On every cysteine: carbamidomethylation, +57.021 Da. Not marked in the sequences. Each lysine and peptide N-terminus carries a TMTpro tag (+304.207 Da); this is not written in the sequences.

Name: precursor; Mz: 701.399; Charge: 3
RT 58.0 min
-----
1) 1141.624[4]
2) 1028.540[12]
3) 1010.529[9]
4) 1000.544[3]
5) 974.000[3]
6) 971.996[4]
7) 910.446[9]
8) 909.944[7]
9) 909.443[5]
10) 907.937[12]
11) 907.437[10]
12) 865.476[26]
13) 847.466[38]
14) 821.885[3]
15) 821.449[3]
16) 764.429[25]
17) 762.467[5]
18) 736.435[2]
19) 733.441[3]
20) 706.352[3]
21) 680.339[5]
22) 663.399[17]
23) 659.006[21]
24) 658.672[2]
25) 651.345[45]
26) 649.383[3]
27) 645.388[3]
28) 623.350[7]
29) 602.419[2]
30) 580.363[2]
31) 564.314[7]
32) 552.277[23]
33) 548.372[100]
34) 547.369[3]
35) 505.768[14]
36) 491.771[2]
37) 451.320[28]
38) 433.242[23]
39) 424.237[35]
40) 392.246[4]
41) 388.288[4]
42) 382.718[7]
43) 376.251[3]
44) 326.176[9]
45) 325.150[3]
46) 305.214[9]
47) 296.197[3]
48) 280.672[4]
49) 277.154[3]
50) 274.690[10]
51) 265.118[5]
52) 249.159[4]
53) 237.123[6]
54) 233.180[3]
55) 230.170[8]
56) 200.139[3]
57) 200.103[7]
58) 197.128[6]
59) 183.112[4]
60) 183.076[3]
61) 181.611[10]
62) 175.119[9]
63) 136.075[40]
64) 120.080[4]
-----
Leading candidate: SCVITYLAQVDPK (99%)
Modified residues: only the fixed ones | Elemental formula: C82[13C]14H158N18[15N]4O27S | Backbone bonds with an ion: 11 of 12 | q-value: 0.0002 | Stretches of unproven order: A8-Q9
Fragment matches: 136.075 [immonium Y]; 200.103 [AQ internal]; 237.123 [TY-CO internal]; 249.159 [YL-CO internal]; 265.118 [TY internal]; 274.690 [y2(2+)]; 277.154 [YL internal]; 305.214 [cleaved tag]; 392.246 [b1]; 451.320 [y1]; 548.372 [y2]; 552.277 [b2]; 623.350 [a3]; 645.388 [y3-H2O]; 651.345 [b3]; 663.399 [y3]; 736.435 [a4]; 762.467 [y4]; 764.429 [b4]; 847.466 [b5-H2O]; 865.476 [b5]; 1000.544 [a6]; 1010.529 [b6-H2O]; 1028.540 [b6]; 1141.624 [b7]

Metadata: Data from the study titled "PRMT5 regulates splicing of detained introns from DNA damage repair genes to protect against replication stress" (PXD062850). The sample originates from Homo sapiens. Sample conditions: material: Merkel cell carcinoma cells. The peptides result from digestion with trypsin. Recorded with HCD fragmentation (instrument: Orbitrap Eclipse).